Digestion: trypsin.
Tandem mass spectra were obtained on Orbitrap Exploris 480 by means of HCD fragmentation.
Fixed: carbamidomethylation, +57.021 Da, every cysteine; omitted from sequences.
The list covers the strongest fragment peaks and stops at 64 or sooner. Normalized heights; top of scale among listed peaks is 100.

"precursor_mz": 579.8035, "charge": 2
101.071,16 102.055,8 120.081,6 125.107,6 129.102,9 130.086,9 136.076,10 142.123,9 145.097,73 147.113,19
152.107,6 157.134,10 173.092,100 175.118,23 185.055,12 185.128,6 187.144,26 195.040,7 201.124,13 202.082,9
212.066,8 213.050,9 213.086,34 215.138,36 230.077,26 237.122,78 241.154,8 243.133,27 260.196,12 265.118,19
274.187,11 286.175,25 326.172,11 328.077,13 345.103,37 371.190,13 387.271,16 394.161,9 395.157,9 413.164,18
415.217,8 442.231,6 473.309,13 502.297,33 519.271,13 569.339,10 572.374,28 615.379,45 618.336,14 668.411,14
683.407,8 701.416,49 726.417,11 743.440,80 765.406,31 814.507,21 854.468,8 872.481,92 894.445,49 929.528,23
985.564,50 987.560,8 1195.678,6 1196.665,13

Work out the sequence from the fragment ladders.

Neutral precursor mass: 1157.592 Da, from m/z 579.8035 at charge 2+.

y ions, from the C-terminus, starting at water plus a proton (19.018):
y1 147.113: +128.095 = K
y2 260.196: +113.083 = L/I
y4 473.309: +213.113 = a gap that could be G + R, or N + V
y5 572.374: +99.065 = V
y6 701.416: +129.042 = E
y7 814.507: +113.091 = L/I
y8 929.528: +115.021 = D
Last y ion to MH+: 229.07 = a gap that could be D + N

Beginning at a proton (1.007), read the b ions from the N-terminus:
b2 230.077: +229.070 = a gap that could be D + N
b3 345.103: +115.026 = D

That gives (229.070 Da)DLEV(213.113 Da)LK; these steps do not settle the rest. Mass does not tell L from I, so L stands for either.

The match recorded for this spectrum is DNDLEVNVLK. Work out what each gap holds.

Gap 229.070 -> DN (229.070)
Gap 213.113 -> NV (213.111)
The whole peptide comes to 1157.593 Da, against 1157.592 measured.

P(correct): 99%
Fragment assignments: 102.06 -> imm E, 129.10 -> y1-H2O, 130.09 -> y1-NH3, 147.11 -> y1, 202.08 -> a2, 212.07 -> b2-H2O, 213.05 -> b2-NH3, 230.08 -> b2, 260.20 -> y2, 328.08 -> b3-NH3, 345.10 -> b3, 473.31 -> y4, 572.37 -> y5, 683.41 -> y6-H2O, 701.42 -> y6, 814.51 -> y7, 929.53 -> y8
Looks chimeric with: TALEQIDLVR (2+, m/z 579.33): 173.09 -> b2, 175.12 -> y1, 274.19 -> y2, 286.18 -> b3, 387.27 -> y3, 415.22 -> b4, 502.30 -> y4, 615.38 -> y5, 743.44 -> y6, 872.48 -> y7, 985.56 -> y8